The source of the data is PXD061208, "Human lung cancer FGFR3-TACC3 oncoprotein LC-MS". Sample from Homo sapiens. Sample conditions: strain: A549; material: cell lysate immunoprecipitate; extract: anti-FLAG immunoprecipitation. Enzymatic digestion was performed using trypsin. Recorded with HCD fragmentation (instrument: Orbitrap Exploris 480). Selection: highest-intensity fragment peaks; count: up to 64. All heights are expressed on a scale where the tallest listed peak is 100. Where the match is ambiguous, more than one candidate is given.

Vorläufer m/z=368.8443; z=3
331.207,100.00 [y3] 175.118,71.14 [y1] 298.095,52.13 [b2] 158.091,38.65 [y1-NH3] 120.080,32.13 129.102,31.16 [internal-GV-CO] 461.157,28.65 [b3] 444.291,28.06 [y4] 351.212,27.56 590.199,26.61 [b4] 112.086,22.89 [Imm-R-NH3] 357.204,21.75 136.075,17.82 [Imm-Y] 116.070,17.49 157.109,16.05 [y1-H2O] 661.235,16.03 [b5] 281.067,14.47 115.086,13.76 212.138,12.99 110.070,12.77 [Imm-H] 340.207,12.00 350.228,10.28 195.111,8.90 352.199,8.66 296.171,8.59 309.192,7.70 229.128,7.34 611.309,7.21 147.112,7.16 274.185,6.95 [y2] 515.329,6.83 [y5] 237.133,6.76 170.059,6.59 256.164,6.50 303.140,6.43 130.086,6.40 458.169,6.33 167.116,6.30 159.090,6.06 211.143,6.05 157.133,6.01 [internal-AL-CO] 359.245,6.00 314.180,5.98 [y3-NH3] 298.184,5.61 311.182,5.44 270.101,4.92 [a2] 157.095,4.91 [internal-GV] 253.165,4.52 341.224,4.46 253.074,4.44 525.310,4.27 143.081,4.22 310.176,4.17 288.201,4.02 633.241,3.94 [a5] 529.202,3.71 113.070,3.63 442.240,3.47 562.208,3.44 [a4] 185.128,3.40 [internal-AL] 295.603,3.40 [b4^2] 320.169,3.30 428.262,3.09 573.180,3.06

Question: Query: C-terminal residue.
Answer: Arginine, i.e. R.

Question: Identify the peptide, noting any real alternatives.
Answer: C[Carbamidomethyl]HYEALGVR
Confidence in the match: very strong